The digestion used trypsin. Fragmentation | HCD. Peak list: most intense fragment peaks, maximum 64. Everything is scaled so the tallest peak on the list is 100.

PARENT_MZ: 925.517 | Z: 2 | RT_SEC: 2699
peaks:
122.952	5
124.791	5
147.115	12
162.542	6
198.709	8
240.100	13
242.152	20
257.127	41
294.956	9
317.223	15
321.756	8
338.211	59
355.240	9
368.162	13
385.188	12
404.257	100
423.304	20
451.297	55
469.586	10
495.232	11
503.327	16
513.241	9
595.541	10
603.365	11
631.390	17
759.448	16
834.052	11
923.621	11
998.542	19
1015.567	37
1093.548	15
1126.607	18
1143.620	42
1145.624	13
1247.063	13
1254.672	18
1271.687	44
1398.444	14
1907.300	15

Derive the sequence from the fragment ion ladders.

Given a precursor m/z of 925.517 and a charge of 2+, the neutral mass equals 1849.019 Da.

y ladder as read from the C-terminus, with water plus a proton (19.018) as the base:
y1 147.115: +128.097 = K
y3 317.223: +170.108 = a gap consistent with A + V, or G + L/I
y4 404.257: +87.034 = S
y5 503.327: +99.070 = V
y6 631.390: +128.063 = Q
y7 759.448: +128.058 = Q
y9 1015.567: +256.119 = a mass that would fit Q + Q
y10 1143.620: +128.053 = Q
y11 1271.687: +128.067 = Q
Last y ion to whole peptide (MH+): 578.34 = a gap (residues unknown)

For the b series, read from the N-terminus and start from a proton (1.007):
b? 338.211: +337.204 = a gap (residues unknown)
b? 451.297: +113.086 = L/I

Between the cleavages of b 451.297 and y 1271.687, by the precursor mass: 128.05 = Q

That gives <gap 337.204>LQQQ<gap 256.119>QQVS<gap 170.108>K; these steps do not settle the rest. Read L as L or I.

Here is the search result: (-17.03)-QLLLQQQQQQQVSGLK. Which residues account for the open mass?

(-17.03)-QLL weighs 337.200, for the gap of 337.204.
QQ weighs 256.117, for the gap of 256.119.
GL weighs 170.106, for the gap of 170.108.
The whole peptide comes to 1849.006 Da, against 1849.019 measured.

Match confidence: almost certain
What each peak is: {"147.115": "y1", "242.152": "int(LQ)", "257.127": "int(QQ)", "317.223": "y3", "338.211": "b3", "355.240": "int(LLQ)", "385.188": "int(QQQ)", "404.257": "y4", "423.304": "a4", "451.297": "b4", "503.327": "y5", "631.390": "y6", "759.448": "y7", "998.542": "y9-NH3", "1015.567": "y9", "1126.607": "y10-NH3", "1143.620": "y10", "1254.672": "y11-NH3", "1271.687": "y11"}